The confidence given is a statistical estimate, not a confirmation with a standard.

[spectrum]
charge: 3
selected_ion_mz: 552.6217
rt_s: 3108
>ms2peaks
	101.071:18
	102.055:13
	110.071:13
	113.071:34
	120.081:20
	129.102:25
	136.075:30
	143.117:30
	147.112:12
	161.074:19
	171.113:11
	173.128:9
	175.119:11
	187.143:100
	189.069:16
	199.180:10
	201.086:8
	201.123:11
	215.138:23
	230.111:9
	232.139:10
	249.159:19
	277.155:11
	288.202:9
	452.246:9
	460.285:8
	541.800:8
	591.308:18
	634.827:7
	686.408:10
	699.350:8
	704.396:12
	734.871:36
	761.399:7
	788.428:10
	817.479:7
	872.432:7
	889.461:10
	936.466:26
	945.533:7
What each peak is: 147.11 [y1] | 936.47 [y8] | 215.14 [b2] | 129.10 [y1-H2O] | 187.14 [a2] | 101.07 [imm(Q)] | 110.07 [imm(H)] | 136.08 [imm(Y)]
Peptide: TIYITQPTWGNHPK
Confidence: 60%
Not ruled out: none of these, probability 40%
Neutral mass: 1654.843 Da
Probable co-eluting peptide: GMAEADHQILSSEIR [z=3] - 175.12 [y1] | 189.07 [b2] | 288.20 [y2] | 591.31 [y5] | 704.40 [y6] | 817.48 [y7] | 945.53 [y8]

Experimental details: The sample was prepared from Arabidopsis thaliana. Urea lysis, filter-aided trypsin digestion, K-ε-GG immunoaffinity enrichment of ubiquitinated peptides, label-free; EASY-nLC 1200 C18 115 min gradient, Q Exactive Plus, data-dependent TOP15. Sample details: material: seedling; treatment: dexamethasone (DEX); dose: 10 uM; time: 6 h; medium: Murashige and Skoog medium; extract: ubiquitin remnant (K-ε-GG) peptide immunoprecipitation. Proteolytic enzyme: trypsin. The fragmentation method was HCD, and the measurements were made on Q Exactive Plus.